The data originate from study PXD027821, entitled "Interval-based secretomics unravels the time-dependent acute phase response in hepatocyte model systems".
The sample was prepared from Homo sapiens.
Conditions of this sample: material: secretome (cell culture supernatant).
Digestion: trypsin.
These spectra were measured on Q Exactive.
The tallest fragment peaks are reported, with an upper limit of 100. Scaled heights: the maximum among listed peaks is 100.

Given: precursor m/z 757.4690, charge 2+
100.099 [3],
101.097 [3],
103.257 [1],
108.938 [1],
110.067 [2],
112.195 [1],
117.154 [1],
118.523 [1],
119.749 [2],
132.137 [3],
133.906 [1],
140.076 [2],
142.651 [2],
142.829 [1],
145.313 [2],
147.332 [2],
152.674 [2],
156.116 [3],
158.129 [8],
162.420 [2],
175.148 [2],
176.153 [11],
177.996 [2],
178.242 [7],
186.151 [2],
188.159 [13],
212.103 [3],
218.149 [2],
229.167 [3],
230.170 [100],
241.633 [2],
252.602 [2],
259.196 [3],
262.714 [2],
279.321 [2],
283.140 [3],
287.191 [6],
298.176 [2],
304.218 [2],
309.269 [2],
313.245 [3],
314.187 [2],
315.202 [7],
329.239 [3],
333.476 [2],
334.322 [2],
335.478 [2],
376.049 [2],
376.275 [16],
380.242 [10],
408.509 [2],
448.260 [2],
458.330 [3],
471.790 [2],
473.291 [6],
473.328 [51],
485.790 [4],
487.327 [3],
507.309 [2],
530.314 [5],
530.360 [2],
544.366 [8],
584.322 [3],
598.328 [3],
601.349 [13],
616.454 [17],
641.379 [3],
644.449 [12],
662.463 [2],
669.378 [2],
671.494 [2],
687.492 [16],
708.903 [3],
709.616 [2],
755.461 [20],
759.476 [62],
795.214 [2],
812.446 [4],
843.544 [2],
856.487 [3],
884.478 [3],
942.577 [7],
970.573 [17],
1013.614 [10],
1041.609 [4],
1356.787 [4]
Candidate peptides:
1. [+229.1629]-GK[+229.1629]DPNAPK[+229.1629]	very strong
Elemental formula: C59[13C]12H119N14[15N]3O18
Monoisotopic mass: 1512.9233 Da
Error: +0.1 ppm
Intensity explained: 60%
Bond coverage: 6 of 7
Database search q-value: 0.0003
Protein: FACT complex subunit SSRP1 (SSRP1, Q08945)
Residues: 541-548
Protein's organism: Homo sapiens
Neutral mass: 1512.923 Da
Annotation: 376.275 -> y1 | 473.328 -> y2 | 544.366 -> y3 | 755.461 -> y5 | 287.191 -> b1 | 644.449 -> b2 | 759.476 -> b3 | 970.573 -> b5 | 485.790 -> b5++ | 1041.609 -> b6 | 641.379 -> y4-NH3 | 259.196 -> a1 | 616.454 -> a2 | 942.577 -> a5 | 1013.614 -> a6 | 283.140 -> internal-PNA | 230.170 -> tag ion